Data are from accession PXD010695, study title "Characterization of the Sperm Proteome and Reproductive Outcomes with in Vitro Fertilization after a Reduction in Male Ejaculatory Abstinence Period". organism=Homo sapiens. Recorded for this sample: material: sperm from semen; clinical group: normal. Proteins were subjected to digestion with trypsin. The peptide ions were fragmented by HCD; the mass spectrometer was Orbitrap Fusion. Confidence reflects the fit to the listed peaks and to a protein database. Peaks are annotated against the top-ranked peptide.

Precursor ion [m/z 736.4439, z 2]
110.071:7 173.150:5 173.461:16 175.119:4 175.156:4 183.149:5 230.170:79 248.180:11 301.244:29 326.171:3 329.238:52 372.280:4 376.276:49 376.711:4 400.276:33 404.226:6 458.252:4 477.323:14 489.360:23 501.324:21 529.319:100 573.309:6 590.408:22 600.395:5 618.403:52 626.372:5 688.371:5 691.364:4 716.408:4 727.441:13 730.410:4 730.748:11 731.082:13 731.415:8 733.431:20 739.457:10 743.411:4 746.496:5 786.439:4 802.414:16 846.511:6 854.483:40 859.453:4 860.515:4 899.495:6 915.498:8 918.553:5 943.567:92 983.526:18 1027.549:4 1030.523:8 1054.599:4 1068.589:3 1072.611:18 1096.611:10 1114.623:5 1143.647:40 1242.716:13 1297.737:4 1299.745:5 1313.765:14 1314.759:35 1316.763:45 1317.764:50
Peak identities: y1+ +K(tmt) (376.28) | y2+ +L (489.36) | y3+ +E (618.40) | y4+ +D (733.43) | y5+ +I (846.51) | y6+ +P (943.57) | y7+ +E (1072.61) | y8+ +A (1143.65) | b1+ +(tmt)-V (329.24) | b2+ +A (400.28) | b3+ +E (529.32) | b4+ +P (626.37) | b5+ +I (739.46) | b6+ +D (854.48) | b7+ +E (983.53) | b8+ +L (1096.61) | y3-H2O+ (600.40) | y4-NH3+ (716.41) | y7-H2O+ (1054.60) | a1+ (301.24) | a2+ (372.28) | a3+ (501.32) | precursor-H2O++ (727.44) | int. PID (326.17) | tag ion (230.17)
Peptide: (tmt)-VAEPIDELK(tmt)
ID confidence: almost certain
Other contenders: none close
Modifications: a TMT 6/10/11-plex tag on the N-terminus and a TMT 6/10/11-plex tag on K9; Molecular formula: C61[13C]8H116N12[15N]2O20; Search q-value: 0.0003; From protein: Spermatogenesis-associated protein 17 (SPATA17, Q96L03); Location: 264-272; Precursor neutral mass: 1470.873 Da